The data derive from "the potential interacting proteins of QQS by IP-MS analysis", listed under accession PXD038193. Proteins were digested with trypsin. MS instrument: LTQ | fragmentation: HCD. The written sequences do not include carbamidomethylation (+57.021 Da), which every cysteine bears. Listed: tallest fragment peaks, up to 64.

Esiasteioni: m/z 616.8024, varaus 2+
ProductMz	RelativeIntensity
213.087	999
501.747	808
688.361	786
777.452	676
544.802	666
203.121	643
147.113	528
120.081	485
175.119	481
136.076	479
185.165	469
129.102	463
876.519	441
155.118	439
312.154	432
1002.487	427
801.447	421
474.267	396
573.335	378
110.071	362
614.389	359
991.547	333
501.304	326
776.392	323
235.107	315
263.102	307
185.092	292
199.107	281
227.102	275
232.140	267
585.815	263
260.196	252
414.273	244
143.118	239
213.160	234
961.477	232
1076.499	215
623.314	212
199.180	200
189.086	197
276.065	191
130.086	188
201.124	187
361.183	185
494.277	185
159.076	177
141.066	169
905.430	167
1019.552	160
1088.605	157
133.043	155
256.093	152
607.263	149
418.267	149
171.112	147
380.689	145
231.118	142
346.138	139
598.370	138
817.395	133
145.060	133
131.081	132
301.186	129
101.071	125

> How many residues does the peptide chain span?
11 amino acid residues.

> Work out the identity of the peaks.
501.747 y9(2+), 203.121 a2, 147.113 y1, 129.102 y1-H2O, 1002.487 y9, 776.392 y7, 260.196 y2, 130.086 y1-NH3, 905.430 y8, 418.267 y4, 231.118 b2

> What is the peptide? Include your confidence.
VMPEGWDGTIK
Est. probability: 0.99
Probably mixed in: GTDCLDVLEGR/2 at m/z 617.79, with 159.076 b2, 175.119 y1, 232.140 y2, 361.183 y3, 474.267 y4, 573.335 y5, 688.361 y6, 801.447 y7, 961.477 y8, 1076.499 y9